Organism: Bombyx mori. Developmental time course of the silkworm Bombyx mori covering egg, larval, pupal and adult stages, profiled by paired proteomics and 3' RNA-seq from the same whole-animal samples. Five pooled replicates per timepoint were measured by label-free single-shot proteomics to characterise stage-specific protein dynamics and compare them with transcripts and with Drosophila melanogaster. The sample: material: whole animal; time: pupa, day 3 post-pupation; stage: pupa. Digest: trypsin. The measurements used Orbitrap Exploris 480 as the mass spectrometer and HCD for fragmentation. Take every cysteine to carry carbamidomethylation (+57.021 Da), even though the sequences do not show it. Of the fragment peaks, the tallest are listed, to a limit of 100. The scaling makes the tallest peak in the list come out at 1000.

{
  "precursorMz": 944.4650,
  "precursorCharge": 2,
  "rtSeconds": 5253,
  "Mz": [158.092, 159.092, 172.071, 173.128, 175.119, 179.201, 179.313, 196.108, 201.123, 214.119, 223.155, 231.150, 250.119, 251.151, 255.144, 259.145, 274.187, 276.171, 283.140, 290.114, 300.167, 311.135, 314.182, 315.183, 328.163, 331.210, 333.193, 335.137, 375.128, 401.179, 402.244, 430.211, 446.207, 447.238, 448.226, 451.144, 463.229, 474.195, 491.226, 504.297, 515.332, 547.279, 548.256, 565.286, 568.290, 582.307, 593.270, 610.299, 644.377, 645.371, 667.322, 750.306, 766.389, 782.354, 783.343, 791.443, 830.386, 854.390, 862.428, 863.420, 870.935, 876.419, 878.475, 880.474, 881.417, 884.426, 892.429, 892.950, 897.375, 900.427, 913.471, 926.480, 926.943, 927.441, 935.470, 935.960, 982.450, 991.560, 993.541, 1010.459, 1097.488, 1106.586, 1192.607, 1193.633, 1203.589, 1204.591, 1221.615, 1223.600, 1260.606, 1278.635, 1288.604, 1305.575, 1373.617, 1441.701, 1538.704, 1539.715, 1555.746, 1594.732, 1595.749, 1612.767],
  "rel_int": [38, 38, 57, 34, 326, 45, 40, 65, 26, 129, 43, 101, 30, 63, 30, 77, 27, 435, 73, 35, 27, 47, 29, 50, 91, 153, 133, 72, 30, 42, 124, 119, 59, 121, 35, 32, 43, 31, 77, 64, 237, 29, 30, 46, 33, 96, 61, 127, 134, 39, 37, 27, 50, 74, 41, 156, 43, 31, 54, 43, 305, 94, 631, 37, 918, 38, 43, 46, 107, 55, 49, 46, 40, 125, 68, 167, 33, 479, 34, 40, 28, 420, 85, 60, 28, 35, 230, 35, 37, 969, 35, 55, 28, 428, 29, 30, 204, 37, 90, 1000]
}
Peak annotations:
ion	m/z
y1-NH3	158.09
internal-GN	172.07
internal-IS-CO	173.13
y1	175.12
internal-IS	201.12
b2-NH3	259.15
y2	274.19
b2	276.17
internal-KGN	300.17
y3-NH3	314.18
b3-H2O	315.18
y3	331.21
b3	333.19
internal-GNY	335.14
y4	402.24
b4-NH3	430.21
b4	447.24
internal-YGDD	451.14
internal-KGNY	463.23
y5	515.33
a5	582.31
b5-NH3	593.27
b5	610.30
y6	644.38
b6	667.32
b7	782.35
y7	791.44
y16-NH3²⁺	862.43
y16²⁺	870.94
y8	878.48
b8	897.38
parent-H2O²⁺	935.47
parent-NH3²⁺	935.96
y9	991.56
b9	1010.46
b10	1097.49
y10	1106.59
y11-NH3	1204.59
y11	1221.62
y12	1278.64
b12	1373.62
y13	1441.70
y14-NH3	1538.70
b14-H2O	1539.72
y14	1555.75
y15-NH3	1595.75
y15	1612.77
Peptide: FKGNYGDDISFELAGVR
Reliability: 0.99
Elemental formula: C85H126N22O27 | Calculated monoisotopic mass: 1886.9163 Da | Share of listed intensity explained: 70% | Cleavages seen: 16 of 16 | Measured neutral mass: 1886.915 Da | Order taken from the database: none